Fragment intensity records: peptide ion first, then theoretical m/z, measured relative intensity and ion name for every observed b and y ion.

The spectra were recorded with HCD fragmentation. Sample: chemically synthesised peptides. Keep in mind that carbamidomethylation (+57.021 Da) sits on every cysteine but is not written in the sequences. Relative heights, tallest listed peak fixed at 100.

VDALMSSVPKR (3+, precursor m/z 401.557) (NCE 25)
"175.119","6" (y1)
"200.637","2" (y3 2+)
"215.103","43" (b2)
"286.140","11" (b3)
"293.687","1" (y5 2+)
"303.214","1" (y2)
"337.203","12" (y6 2+)
"399.224","1" (b4)
"400.267","50" (y3)
"402.723","65" (y7 2+)
"459.265","38" (y8 2+)
"494.784","68" (y9 2+)
"499.335","6" (y4)
"552.298","92" (y10 2+)
"586.367","33" (y5)
"673.399","100" (y6)
"804.440","69" (y7)
"917.524","5" (y8)

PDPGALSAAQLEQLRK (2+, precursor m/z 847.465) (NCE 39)
"147.113","51" (y1)
"213.087","79" (b2)
"303.214","20" (y2)
"367.161","26" (b4)
"438.198","25" (b5)
"544.357","20" (y4)
"673.399","25" (y5)
"786.483","41" (y6)
"914.542","21" (y7)
"985.579","60" (y8)
"1056.616","45" (y9)
"1143.648","100" (y10)
"1256.732","50" (y11)
"1481.844","24" (y14)

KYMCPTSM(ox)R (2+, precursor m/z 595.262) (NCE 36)
"175.119","51" (y1)
"292.166","39" (b2)
"423.206","18" (b3)
"583.237","12" (b4)
"607.287","100" (y5)
"767.317","52" (y6)
"898.358","74" (y7)
"1061.421","50" (y8)

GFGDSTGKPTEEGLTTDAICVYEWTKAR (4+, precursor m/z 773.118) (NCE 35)
"175.119","21" (y1)
"205.097","48" (b2)
"246.156","12" (y2)
"262.119","17" (b3)
"374.251","17" (y3)
"377.146","6" (b4)
"464.178","4" (b5)
"475.299","31" (y4)
"477.246","9" (y7 2+)
"526.780","3" (y8 2+)
"606.795","18" (y9 2+)
"632.278","3" (b13 2+)
"661.378","51" (y5)
"663.337","8" (y10 2+)
"698.856","7" (y11 2+)
"739.344","3" (b15 2+)
"750.342","5" (b8)
"790.421","43" (y6)
"806.893","5" (y13 2+)
"857.417","5" (y14 2+)
"942.470","6" (y16 2+)
"948.442","3" (b10)
"953.484","100" (y7)
"1052.552","48" (y8)
"1170.562","4" (y20 2+)
"1212.583","99" (y9)
"1263.549","5" (b13)
"1325.667","23" (y10)
"1396.704","10" (y11)
"1511.731","8" (y12)
"1612.779","7" (y13)
"1713.827","4" (y14)

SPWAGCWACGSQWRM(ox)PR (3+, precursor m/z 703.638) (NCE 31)
"175.119","24" (y1)
"185.092","40" (b2)
"272.172","33" (y2)
"371.171","24" (b3)
"442.208","10" (b4)
"517.253","6" (y8 2+)
"632.787","9" (y10 2+)
"725.827","7" (y11 2+)
"805.842","10" (y12 2+)
"834.353","100" (y13 2+)
"869.872","96" (y14 2+)
"962.911","60" (y15 2+)

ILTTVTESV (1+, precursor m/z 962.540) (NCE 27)
"118.086","1" (y1)
"205.118","11" (y2)
"227.175","24" (b2)
"328.223","28" (b3)
"334.161","11" (y3)
"429.271","37" (b4)
"435.209","34" (y4)
"528.339","100" (b5)
"534.277","27" (y5)
"629.387","44" (b6)
"635.325","23" (y6)
"736.372","25" (y7)
"758.429","53" (b7)
"845.461","31" (b8)
"849.456","3" (y8)

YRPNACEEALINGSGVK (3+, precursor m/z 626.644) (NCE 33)
"147.113","20" (y1)
"301.656","5" (b5 2+)
"303.203","6" (y3)
"320.172","23" (b2)
"381.671","6" (b6 2+)
"390.235","6" (y4)
"446.193","5" (b7 2+)
"447.256","25" (y5)
"510.714","25" (b8 2+)
"531.267","11" (b4)
"546.232","18" (b9 2+)
"561.299","91" (y6)
"602.305","34" (b5)
"602.774","5" (b10 2+)
"674.383","100" (y7)
"762.335","27" (b6)
"787.467","51" (y8)
"858.504","41" (y9)
"891.378","32" (b7)
"987.547","11" (y10)
"1020.420","35" (b8)
"1091.458","36" (b9)
"1204.542","16" (b10)

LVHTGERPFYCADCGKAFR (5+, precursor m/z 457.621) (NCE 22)
"175.119","2" (y1)
"213.160","13" (b2)
"308.817","3" (y8 3+)
"322.187","3" (y2)
"346.522","4" (b9 3+)
"350.219","7" (b3)
"362.160","9" (y9 3+)
"369.689","24" (y6 2+)
"393.224","7" (y3)
"427.203","36" (y7 2+)
"445.746","3" (b8 2+)
"454.220","65" (b11 3+)
"462.721","100" (y8 2+)
"519.280","58" (b9 2+)
"542.737","56" (y9 2+)
"578.341","5" (y5)
"600.812","39" (b10 2+)
"611.943","9" (y15 3+)
"624.268","4" (y10 2+)
"637.330","3" (b6)
"645.626","18" (y16 3+)
"680.827","8" (b11 2+)
"793.432","5" (b7)

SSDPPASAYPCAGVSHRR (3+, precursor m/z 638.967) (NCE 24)
"175.071","8" (b2)
"290.098","16" (b3)
"387.151","12" (b4)
"484.204","2" (b5)
"520.264","4" (y9 2+)
"555.241","4" (b6)
"601.796","7" (y10 2+)
"637.315","12" (y11 2+)
"642.273","2" (b7)
"680.831","27" (y12 2+)
"713.310","1" (b8)
"716.349","12" (y13 2+)
"764.875","100" (y14 2+)
"813.402","88" (y15 2+)
"870.915","22" (y16 2+)

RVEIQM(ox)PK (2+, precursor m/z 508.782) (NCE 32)
"147.113","19" (y1)
"244.166","100" (y2)
"313.685","15" (b5 2+)
"385.219","16" (b3)
"387.202","10" (b6 2+)
"391.201","7" (y3)
"435.729","1" (b7 2+)
"498.303","20" (b4)
"519.260","2" (y4)
"626.362","51" (b5)
"632.344","4" (y5)
"761.386","3" (y6)
"773.397","45" (b6)
"860.455","3" (y7)
"870.450","2" (b7)